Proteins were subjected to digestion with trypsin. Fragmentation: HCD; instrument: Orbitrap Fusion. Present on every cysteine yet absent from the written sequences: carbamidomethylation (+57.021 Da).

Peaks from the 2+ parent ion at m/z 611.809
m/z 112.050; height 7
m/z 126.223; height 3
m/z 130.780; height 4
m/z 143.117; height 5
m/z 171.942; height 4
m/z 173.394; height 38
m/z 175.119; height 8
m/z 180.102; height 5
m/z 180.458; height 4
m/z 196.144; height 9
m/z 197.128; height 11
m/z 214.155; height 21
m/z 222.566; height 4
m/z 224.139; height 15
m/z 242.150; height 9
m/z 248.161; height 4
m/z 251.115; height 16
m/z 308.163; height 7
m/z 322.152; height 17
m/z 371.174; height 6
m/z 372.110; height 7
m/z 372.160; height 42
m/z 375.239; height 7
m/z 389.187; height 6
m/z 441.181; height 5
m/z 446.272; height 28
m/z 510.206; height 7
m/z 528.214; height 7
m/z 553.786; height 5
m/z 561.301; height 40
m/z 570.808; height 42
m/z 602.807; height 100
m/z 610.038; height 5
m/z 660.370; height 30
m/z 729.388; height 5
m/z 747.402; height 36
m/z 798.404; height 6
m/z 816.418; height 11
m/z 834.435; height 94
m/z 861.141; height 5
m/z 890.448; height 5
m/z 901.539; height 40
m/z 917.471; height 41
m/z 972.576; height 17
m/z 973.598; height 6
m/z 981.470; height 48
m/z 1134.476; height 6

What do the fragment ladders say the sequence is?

The precursor ion (m/z 611.809, charge 2+) has a neutral mass of 1221.603 Da.

From the C-terminus, the y series, with water plus one proton (19.018) as its origin:
y1 175.119: +156.101 = R
y3 375.239: +200.120 = a gap that fits L/I + S, or T + V (order open)
y4 446.272: +71.033 = A
y5 561.301: +115.029 = D
y6 660.370: +99.069 = V
y7 747.402: +87.032 = S
y8 834.435: +87.033 = S
y9 981.470: +147.035 = M(+15.99)
Going from the last y ion to the whole peptide (MH+): 241.14 = a gap that fits L/I + Q (order open)

Reading the b ions from the N-terminus, with a proton (1.007) as the start:
b2 242.150: +241.143 = a gap that fits L/I + Q (order open)
b3 389.187: +147.037 = M(+15.99)

From these steps alone: [gap 241.143]M(ox)SSVDA[gap 200.120]R.

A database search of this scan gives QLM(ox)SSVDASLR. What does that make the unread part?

QL accounts for the 241.143 gap (calc. 241.143).
SL accounts for the 200.120 gap (calc. 200.116).
The whole peptide comes to 1221.602 Da, against 1221.603 measured.

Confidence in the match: 99%
Annotated peaks: y1 (175.119), y3 (375.239), y4 (446.272), y5 (561.301), y6 (660.370), y7 (747.402), y8 (834.435), y9 (981.470), b2 (242.150), b3 (389.187), y7-H2O (729.388), y8-H2O (816.418), y9-CH4SO (917.471), b2-H2O (224.139), b3-H2O (371.174), b3-NH3 (372.160), a2 (214.155), prec-H2O 2+ (602.807)